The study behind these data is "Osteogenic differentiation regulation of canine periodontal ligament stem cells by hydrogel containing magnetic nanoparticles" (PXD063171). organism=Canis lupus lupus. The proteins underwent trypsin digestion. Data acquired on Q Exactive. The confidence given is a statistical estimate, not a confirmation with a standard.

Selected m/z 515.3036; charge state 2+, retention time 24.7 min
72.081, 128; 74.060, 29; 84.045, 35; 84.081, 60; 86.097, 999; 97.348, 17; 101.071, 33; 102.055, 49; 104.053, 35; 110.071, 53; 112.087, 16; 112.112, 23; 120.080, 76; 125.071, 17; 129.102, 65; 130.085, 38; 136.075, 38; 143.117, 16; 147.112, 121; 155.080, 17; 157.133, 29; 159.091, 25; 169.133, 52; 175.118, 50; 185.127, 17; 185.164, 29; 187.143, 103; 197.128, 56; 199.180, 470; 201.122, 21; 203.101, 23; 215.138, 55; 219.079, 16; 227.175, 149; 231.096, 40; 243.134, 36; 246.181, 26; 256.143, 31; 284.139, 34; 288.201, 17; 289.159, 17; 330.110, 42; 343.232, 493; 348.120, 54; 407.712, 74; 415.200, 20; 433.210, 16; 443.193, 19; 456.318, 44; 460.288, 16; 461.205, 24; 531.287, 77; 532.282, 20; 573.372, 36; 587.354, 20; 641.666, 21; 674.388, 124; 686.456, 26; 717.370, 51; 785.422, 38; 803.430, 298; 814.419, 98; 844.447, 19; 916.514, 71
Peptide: LLESMIPVK, probability 99%
Modifications: none
Chemical formula: C47H84N10O13S
Theoretical neutral mass: 1028.5940 Da
Explained intensity: 74%
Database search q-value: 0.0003
Species: Canis lupus
Fragment assignments:
| m/z | ion |
|---|---|
| 72.081 | imm(V) |
| 84.045 | imm(E-18) |
| 84.081 | imm(K-17) |
| 86.097 | imm(L/I) |
| 102.055 | imm(E) |
| 104.053 | imm(M) |
| 129.102 | y1-18 |
| 130.085 | y1-17 |
| 147.112 | y1 |
| 169.133 | int(PV-28) |
| 197.128 | int(PV) |
| 199.180 | a2 |
| 215.138 | int(LE-28) |
| 219.079 | int(SM) |
| 227.175 | b2 |
| 243.134 | int(LE) |
| 246.181 | y2 |
| 330.110 | int(ESM-18) |
| 343.232 | y3 |
| 348.120 | int(ESM) |
| 456.318 | y4 |
| 461.205 | int(LESM) |
| 587.354 | y5 |
| 674.388 | y6 |
| 785.422 | y7-18 |
| 803.430 | y7 |
| 916.514 | y8 |